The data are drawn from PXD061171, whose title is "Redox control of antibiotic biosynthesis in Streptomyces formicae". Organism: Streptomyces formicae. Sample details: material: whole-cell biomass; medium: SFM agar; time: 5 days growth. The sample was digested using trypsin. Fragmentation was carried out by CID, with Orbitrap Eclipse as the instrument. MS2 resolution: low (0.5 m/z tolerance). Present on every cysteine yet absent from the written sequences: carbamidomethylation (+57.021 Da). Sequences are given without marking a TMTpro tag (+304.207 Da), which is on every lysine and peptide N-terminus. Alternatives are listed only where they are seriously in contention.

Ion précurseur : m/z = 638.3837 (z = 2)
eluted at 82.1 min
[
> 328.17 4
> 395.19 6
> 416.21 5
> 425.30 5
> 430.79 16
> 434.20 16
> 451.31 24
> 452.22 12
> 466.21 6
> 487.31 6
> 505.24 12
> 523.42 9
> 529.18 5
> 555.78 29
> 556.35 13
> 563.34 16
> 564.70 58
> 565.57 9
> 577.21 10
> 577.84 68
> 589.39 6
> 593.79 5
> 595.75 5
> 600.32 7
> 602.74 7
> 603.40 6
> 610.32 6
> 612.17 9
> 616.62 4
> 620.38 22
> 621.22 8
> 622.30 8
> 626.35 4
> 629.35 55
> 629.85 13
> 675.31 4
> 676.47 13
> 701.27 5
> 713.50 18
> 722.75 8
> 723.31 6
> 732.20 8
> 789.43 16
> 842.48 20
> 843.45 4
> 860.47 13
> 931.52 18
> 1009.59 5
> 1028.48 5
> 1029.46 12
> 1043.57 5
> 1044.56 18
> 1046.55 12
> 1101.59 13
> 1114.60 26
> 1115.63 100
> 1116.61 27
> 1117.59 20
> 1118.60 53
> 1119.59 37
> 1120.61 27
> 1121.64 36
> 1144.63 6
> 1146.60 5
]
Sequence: EELLAALGR [99%]
Monoisotopic mass: 1274.7519 Da
Precursor mass error: +0.7 ppm
Cleavages seen: 8 of 8
Protein: Uroporphyrinogen-III synthase / response regulator (KY5_3114c, A0A291Q926)
Protein positions: 230-238
Peaks accounted for:
| m/z | ion |
|---|---|
| 328.17 | y3-NH3 |
| 416.21 | y4 |
| 434.20 | b1 |
| 487.31 | y5 |
| 563.34 | b2 |
| 600.32 | y6 |
| 629.35 | prec-H2O++ |
| 676.47 | b3 |
| 713.50 | y7 |
| 789.43 | b4 |
| 842.48 | y8 or b5-H2O |
| 860.47 | b5 |
| 931.52 | b6 |
| 1044.56 | b7 |
| 1101.59 | b8 |